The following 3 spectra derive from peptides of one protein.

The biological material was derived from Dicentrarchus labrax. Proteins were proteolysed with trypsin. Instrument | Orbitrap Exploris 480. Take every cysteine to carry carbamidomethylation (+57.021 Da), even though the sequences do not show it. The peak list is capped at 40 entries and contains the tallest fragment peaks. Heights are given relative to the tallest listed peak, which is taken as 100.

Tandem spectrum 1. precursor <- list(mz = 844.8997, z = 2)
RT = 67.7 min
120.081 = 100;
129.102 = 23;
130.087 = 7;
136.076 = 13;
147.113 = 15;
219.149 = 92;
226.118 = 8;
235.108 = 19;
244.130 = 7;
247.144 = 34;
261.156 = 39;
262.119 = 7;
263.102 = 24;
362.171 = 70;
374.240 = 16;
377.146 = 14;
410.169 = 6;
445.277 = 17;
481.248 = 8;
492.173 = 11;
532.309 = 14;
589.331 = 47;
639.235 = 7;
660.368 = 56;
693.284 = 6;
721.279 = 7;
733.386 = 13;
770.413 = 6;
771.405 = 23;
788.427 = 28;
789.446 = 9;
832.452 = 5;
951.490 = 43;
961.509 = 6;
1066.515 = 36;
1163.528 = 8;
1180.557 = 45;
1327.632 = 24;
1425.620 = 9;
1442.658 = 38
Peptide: VFDFNDYQAGSALNK
Assignment confidence: near certain
Fragment matches:
120.081	imm F
129.102	y1-H2O
130.087	y1-NH3
136.076	imm Y
147.113	y1
219.149	a2
235.108	int. FD-CO
244.130	y2-NH3
247.144	b2
261.156	y2
262.119	int. FN
263.102	int. FD
362.171	b3
374.240	y3
377.146	int. DFN
410.169	int. FDF
445.277	y4
492.173	int. DFND
532.309	y5
589.331	y6
660.368	y7
721.279	b6-NH3
770.413	y8-H2O
771.405	y8-NH3
788.427	y8
951.490	y9
1066.515	y10
1163.528	y11-NH3
1180.557	y11
1327.632	y12
1425.620	y13-NH3
1442.658	y13

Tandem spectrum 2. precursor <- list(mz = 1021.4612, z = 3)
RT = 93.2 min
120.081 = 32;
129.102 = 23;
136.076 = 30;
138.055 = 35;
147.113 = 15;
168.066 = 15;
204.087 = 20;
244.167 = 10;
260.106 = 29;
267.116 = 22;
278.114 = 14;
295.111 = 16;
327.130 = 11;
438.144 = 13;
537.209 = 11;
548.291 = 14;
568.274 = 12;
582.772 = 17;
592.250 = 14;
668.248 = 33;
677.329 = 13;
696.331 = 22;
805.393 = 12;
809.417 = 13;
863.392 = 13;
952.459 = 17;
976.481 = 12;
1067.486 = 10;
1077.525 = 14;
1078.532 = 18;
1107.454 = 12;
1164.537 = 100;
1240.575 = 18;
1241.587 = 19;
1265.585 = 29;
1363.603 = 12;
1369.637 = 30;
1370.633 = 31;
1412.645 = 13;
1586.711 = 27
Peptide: VCYNMPDNLQQISSFTPDFQECIQK
Assignment confidence: near certain
Fragment matches:
120.081	imm F
129.102	y1-H2O
136.076	imm Y
147.113	y1
260.106	b2
278.114	int. YN
327.130	int. PDN
438.144	int. CYN
537.209	b4
548.291	y4
568.274	int. PDNLQ
582.772	y9^2
668.248	b5
677.329	y5
696.331	int. PDNLQQ
805.393	y6
952.459	y7
1067.486	y8
1107.454	b9
1164.537	y9
1265.585	y10
1363.603	b11
1412.645	y11
1586.711	y13
Further peaks fit a co-eluting peptide: MYYNVEYTIQETTCPK, charge 2, m/z 1020.46; its peaks: y2 244.167, b2 295.111, y7 863.392, y8 976.481, y9 1077.525, y11 1369.637

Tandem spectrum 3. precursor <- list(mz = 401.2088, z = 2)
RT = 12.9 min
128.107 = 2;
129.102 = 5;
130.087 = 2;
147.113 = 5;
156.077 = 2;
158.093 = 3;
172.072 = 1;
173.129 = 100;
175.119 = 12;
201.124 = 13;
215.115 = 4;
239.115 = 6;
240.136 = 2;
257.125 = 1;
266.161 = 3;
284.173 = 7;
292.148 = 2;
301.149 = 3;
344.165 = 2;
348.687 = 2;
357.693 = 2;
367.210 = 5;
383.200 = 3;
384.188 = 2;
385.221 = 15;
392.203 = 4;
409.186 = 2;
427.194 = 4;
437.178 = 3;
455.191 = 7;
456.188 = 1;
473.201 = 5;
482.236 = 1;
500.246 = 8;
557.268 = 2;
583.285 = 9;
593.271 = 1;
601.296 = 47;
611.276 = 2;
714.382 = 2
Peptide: SLTDTHK
Assignment confidence: near certain
Fragment matches:
129.102	y1-H2O
130.087	y1-NH3
147.113	y1
173.129	a2
201.124	b2
239.115	int. TH
266.161	y2-H2O
284.173	y2
292.148	y5-H2O^2
301.149	y5^2
348.687	y6-H2O^2
357.693	y6^2
367.210	y3-H2O
385.221	y3
392.203	precursor-H2O^2
455.191	int. TDTH
482.236	y4-H2O
500.246	y4
583.285	y5-H2O
601.296	y5
714.382	y6

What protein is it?
VWFA domain-containing protein (A0A8C4F4P2).

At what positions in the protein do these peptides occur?
VCYNMPDNLQQISSFTPDFQECIQK (132-156), VFDFNDYQAGSALNK (208-222), SLTDTHK (231-237).

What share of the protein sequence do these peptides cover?
6% (47 of 799 residues).